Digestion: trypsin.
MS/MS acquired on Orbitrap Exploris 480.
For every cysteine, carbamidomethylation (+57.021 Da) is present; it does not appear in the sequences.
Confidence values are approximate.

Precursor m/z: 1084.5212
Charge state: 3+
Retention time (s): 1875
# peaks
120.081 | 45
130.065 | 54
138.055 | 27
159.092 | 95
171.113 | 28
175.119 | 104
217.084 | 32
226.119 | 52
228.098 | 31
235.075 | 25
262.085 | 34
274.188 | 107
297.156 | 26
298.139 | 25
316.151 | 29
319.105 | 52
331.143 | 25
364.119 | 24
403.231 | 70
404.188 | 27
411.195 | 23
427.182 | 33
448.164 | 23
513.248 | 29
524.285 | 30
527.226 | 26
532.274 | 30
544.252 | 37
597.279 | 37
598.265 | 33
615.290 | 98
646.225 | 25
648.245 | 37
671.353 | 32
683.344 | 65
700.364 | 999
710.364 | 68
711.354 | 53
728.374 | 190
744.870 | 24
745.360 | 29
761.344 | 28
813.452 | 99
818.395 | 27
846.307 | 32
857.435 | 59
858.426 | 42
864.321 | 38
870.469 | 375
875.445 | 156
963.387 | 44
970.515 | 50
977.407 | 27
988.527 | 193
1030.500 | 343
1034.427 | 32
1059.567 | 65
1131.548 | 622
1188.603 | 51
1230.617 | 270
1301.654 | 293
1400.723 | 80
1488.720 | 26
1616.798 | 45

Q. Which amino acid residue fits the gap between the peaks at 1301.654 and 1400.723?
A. It works out to 99.069, which fits valine (V) (residue mass 99.068).

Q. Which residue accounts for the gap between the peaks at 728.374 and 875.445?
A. With a residue mass of 147.068, phenylalanine (F) matches the gap of 147.071.

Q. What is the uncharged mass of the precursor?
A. Using (m/z − 1.00728) × 3, the mass is 3250.542 Da.

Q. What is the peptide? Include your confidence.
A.
#1 GFGGPQALFIAENWM[+15.9949]SEVAVTCGLPAEEVR (confidence 0.99)

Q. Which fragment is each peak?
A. 700.36 is y6; 1131.55 is y10; 870.47 is y8; 1030.50 is y9; 1301.65 is y12; 1230.62 is y11; 988.53 is b10; 728.37 is b8; 875.45 is b9; 274.19 is y2; 175.12 is y1; 813.45 is y7; 615.29 is b7; 159.09 is imm(W); 1400.72 is y13; 403.23 is y3; 710.36 is b8-H2O; 1059.57 is b11; 857.44 is b9-H2O; 711.35 is b8-NH3; 226.12 is int(PQ); 1188.60 is b12; 970.52 is b10-H2O; 1616.80 is y15; 120.08 is imm(F); 544.25 is b6; 597.28 is b7-H2O; 262.09 is int(TC); 598.27 is b7-NH3; 427.18 is int(PAEE); 217.08 is int(SE); 532.27 is y4; 316.15 is int(SEV); 171.11 is int(VA); 1488.72 is b14; 527.23 is b6-NH3; 297.16 is int(PQA); 331.14 is int(CGL); 298.14 is int(PAE); 235.08 is int(M[+15.9949]S); 364.12 is int(M[+15.9949]SE); 448.16 is int(NWM[+15.9949])